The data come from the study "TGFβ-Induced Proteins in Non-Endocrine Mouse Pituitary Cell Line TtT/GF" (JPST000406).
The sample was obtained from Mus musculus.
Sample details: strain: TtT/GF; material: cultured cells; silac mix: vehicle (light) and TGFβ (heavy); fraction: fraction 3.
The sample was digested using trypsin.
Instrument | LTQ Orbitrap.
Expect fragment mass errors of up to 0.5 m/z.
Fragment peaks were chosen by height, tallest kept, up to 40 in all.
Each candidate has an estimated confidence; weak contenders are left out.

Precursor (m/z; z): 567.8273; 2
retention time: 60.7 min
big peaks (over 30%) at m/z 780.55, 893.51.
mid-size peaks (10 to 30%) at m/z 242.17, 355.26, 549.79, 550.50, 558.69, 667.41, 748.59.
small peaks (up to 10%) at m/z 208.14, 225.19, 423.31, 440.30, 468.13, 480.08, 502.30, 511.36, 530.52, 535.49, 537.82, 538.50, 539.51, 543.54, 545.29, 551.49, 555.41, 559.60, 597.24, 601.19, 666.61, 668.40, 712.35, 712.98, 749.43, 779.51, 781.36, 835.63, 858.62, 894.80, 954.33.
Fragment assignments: 893.51 = y7+, 780.55 = y6+, 667.41 = y5+, 242.17 = b2+, 558.69 = parent-H2O++, 355.26 = b3+, 423.31 = y3+, 225.19 = b2-NH3+, 597.24 = b5+, 538.50 = y4+, 511.36 = y8++, 712.35 = b6+, 781.36 = y6+ isotope, 440.30 = a4+, 954.33 = b8+, 668.40 = y5+ isotope
Candidate: LQLLEDLER[Label:13C(6)]
How sure: 99%
Mods: a heavy SILAC label on R9
Chemical formula: C43[13C]6H85N13O17
Precursor error: +1.1 ppm
Intensity explained: 68%
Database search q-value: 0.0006
Protein: Laminin subunit beta-1 (Lamb1, P02469)
Protein positions: 1737-1745
Organism: Mus musculus
Precursor neutral mass: 1133.640 Da
Order not shown by the fragments: L7-E8